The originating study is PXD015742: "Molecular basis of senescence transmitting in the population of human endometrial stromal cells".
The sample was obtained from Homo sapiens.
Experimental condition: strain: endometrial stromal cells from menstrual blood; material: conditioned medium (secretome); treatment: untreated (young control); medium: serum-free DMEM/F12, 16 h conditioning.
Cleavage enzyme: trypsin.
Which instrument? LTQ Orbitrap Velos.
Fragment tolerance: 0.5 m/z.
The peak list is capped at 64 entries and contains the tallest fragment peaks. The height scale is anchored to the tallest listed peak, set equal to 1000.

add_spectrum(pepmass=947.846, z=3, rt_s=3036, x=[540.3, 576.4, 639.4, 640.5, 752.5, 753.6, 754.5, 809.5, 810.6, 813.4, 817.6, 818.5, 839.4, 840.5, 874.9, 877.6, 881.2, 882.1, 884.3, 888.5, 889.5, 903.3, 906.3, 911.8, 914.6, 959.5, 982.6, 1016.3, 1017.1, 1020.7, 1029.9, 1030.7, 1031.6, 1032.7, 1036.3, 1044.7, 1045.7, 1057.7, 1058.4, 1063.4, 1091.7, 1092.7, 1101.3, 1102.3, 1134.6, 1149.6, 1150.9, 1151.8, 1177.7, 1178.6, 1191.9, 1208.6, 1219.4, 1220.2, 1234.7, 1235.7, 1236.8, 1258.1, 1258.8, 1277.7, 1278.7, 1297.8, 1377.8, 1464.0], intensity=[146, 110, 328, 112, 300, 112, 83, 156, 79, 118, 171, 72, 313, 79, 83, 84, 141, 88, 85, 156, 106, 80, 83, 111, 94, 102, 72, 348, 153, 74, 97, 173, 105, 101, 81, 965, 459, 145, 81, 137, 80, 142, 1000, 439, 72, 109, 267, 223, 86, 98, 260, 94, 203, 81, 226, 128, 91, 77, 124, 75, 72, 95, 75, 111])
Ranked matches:
- VVGFHVLGPNAGEVTQGFAAALKC(+57.02)GLTK - 0.90
Formula: C128H205N35O36S
Calculated monoisotopic mass: 2840.5007 Da
Intensity explained: 19%
Bonds covered: 8 of 27
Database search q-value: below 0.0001
From protein: Thioredoxin reductase 1, cytoplasmic (TXNRD1, Q16881)
Location: 585-612
Taxon: Homo sapiens
Precursor neutral mass: 2840.516 Da
Order not shown by the fragments: V1-H5, P9-N10, G12-E13, V14-L26, T27-K28
Explained peaks: 639.4 = b(6) | 752.5 = b(7) | 888.5 = b(9)-H2O | 809.5 = b(8) | 540.3 = b(5) | 753.6 = b(7) M+1 | 640.5 = b(6) M+1 | 911.8 = y(18) 2+ | 889.5 = b(9)-H2O M+1 | 1297.8 = b(26) 2+ | 1091.7 = b(11) | 810.6 = b(8) M+1 | 1277.7 = b(13) | 1020.7 = b(10) | 1278.7 = b(13) M+1